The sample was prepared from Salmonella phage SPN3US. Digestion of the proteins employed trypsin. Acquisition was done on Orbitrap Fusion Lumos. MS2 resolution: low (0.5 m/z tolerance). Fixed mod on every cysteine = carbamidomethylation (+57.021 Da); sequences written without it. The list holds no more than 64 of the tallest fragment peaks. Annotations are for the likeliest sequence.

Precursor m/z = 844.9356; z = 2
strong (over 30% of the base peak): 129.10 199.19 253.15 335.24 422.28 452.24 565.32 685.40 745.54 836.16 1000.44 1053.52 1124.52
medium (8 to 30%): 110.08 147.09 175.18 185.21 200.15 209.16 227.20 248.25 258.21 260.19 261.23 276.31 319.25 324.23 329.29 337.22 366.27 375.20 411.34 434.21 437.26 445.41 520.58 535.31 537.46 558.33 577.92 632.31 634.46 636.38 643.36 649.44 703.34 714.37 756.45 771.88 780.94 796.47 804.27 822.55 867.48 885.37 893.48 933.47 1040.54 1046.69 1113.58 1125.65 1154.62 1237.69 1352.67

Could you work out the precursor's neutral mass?
(m/z − 1.00728) × 2 = 1687.857 Da.

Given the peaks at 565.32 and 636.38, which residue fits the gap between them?
Between the peaks lies a gap of 71.06, matching alanine (A), for which the residue mass is 71.04.

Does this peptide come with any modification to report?
The answer is no.

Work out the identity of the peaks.
y1 +K at 147.09, y2 +T at 248.25, y3 +S at 335.24, y4 +S at 422.28, y5 +L at 535.31, y6 +N at 649.44, y7 +F at 796.47, y8 +A at 867.48, y10 +GE at 1053.52, y11 +A at 1124.52, y12 +I at 1237.69, y13 +D at 1352.67, y14²⁺ +H at 745.54, y15²⁺ +A at 780.94, b2 +KA at 200.15, b3 +H at 337.22, b4 +D at 452.24, b5 +I at 565.32, b6 +A at 636.38, b8 +GE at 822.55, b9 +A at 893.48, b10 +F at 1040.54, b11 +N at 1154.62, b11²⁺ at 577.92, b12²⁺ +L at 634.46, y1-H2O at 129.10, y6-NH3 at 632.31, b3-H2O at 319.25, b4-H2O at 434.21, b15²⁺ or y15-H2O²⁺ at 771.88, p-H2O²⁺ at 836.16, H immonium at 110.08, y11 M+1 at 1125.65

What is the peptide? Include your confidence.
KAHDIAGEAFNLSSTK 0.99

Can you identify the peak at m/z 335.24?
m/z 335.24 is y3: the last 3 residues (STK), charge 1+.

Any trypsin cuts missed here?
missed=1; after K1.